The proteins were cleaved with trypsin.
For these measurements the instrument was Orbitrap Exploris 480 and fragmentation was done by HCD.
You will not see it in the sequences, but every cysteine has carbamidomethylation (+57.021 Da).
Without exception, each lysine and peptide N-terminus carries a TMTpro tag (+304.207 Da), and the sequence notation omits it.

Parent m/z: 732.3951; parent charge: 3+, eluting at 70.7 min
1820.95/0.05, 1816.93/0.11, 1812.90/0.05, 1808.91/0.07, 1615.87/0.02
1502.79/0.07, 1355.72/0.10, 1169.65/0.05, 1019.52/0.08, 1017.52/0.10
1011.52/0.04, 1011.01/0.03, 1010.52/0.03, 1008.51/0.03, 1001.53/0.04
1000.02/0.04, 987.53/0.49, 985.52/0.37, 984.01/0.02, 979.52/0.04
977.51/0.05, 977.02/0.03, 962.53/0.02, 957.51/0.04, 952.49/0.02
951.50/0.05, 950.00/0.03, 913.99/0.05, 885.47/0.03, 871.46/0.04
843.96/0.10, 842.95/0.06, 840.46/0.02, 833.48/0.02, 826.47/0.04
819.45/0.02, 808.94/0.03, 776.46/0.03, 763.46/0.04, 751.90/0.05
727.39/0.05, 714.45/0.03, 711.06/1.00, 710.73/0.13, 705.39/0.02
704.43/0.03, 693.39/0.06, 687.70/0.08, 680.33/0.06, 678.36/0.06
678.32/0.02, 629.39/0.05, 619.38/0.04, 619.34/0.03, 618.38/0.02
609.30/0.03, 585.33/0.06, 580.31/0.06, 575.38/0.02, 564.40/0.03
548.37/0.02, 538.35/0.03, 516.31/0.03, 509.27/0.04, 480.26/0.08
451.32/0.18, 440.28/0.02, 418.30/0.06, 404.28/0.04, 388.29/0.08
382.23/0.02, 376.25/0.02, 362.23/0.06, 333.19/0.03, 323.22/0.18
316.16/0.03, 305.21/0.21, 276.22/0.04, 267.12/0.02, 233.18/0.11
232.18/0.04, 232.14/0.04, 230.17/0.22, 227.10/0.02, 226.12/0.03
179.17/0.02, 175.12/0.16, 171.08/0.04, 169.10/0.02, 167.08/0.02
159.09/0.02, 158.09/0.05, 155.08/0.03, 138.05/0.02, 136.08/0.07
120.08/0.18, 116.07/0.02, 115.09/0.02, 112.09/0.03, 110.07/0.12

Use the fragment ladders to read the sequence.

Given a precursor m/z of 732.3951 and a charge of 3+, the neutral mass equals 2194.163 Da.

y series, read from the C-terminus, starting from water plus a proton (19.018):
y1 175.12: +156.10 = R
y2 232.14: +57.02 = G
y3 333.19: +101.05 = T
y4 480.26: +147.07 = F
y5 609.30: +129.04 = E
y6 680.33: +71.03 = A
y8 1169.65: +489.32 = possibly G + K(+304.21) (order not shown)
y ion 1355.72: +186.07 = possibly W, or A + D, or E + G (order not shown)
y ion 1502.79: +147.07 = F
y ion 1615.87: +113.08 = L/I
Spacing between the final y ion and MH+: 579.30 = possibly M(+15.99) + Q, after taking off the terminal +304.21 (order not shown)

Reading from the N-terminal end, the b series starts at a proton (1.007):
b1 362.23: +361.22 = G with the terminal +304.21
b2 509.27: +147.04 = M(+15.99)
b3 580.31: +71.04 = A
b4 693.39: +113.08 = L/I
b5 840.46: +147.07 = F

So far the sequence reads GM(+15.99)ALF{186.07}{489.32}AEFTGR, with masses in place of the unread parts. L is written for L/I.

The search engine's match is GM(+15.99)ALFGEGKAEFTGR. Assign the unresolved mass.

186.07 = GE (calculated 186.064)
489.32 = GK(+304.21) (calculated 489.324)
Calculated mass 2194.170 Da; observed 2194.163 Da.

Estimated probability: 99%
Peaks accounted for: 112.09: imm(R-NH3), 120.08: imm(F), 158.09: y1-NH3, 175.12: y1, 232.14: y2, 305.21: whole tag, 316.16: y3-NH3, 333.19: y3, 362.23: b1, 480.26: y4, 509.27: b2, 516.31: b3-CH4SO, 580.31: b3, 585.33: y8^2, 609.30: y5, 629.39: b4-CH4SO, 678.36: y10^2, 680.33: y6, 693.39: b4, 711.06: p-CH4SO^3, 751.90: y11^2, 776.46: b5-CH4SO, 833.48: b6-CH4SO, 840.46: b5, 843.96: y13^2, 962.53: b7-CH4SO, 1008.51: b7-H2O, 1169.65: y8, 1355.72: y10, 1502.79: y11, 1615.87: y12, 1816.93: y14-NH3